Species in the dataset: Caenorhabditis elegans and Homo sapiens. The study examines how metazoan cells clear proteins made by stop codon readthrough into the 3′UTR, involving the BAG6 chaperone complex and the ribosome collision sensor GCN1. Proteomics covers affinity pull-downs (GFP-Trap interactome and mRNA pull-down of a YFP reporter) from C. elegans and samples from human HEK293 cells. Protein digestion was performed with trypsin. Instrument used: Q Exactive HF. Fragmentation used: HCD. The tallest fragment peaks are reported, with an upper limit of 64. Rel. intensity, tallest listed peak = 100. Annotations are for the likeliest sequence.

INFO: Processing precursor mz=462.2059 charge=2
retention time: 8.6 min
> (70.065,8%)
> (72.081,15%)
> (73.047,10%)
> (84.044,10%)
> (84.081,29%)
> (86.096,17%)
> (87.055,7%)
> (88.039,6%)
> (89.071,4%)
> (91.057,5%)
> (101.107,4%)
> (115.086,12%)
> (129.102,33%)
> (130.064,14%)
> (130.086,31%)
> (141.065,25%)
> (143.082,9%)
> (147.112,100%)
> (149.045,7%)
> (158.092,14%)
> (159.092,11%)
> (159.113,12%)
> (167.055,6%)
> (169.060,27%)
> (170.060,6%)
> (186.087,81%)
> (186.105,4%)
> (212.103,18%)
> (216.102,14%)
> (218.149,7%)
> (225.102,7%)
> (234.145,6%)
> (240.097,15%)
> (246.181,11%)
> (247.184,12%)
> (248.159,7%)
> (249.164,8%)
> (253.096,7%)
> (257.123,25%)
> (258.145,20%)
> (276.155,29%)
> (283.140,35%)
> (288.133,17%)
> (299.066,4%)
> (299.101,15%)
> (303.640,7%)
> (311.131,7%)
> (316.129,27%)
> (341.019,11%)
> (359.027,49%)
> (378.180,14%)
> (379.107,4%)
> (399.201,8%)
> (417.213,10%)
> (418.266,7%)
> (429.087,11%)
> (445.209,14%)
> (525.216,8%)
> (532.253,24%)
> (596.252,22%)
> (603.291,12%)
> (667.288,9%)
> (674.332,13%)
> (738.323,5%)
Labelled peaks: y1 = 147.112, b2 = 186.087, y1-18 = 129.102, y1-17 = 130.086, imm. K-17 = 84.081, b2-17 = 169.060, b3 = 257.123, y5-64 = 532.253, y5 = 596.252, b3-17 = 240.097, y3 = 378.180, a2 = 158.092, y7-64 = 674.332, y6-64 = 603.291, y6 = 667.288, y4 = 525.216, b5 = 399.201, y2 = 218.149, b4-17 = 311.131, imm. N = 87.055, y7 = 738.323, int AM(+15.99)C(+57.02) = 379.107, imm. K = 101.107
Rank 1: ANAAAM(+15.99)C(+57.02)AK (prob. 99%)
Elemental formula: C35H62N12O13S2
Theoretical neutral mass: 922.4001 Da
Precursor mass error: -3.1 ppm
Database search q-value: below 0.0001
Protein: Protein SON (SON, P18583)
Residues: 2064-2072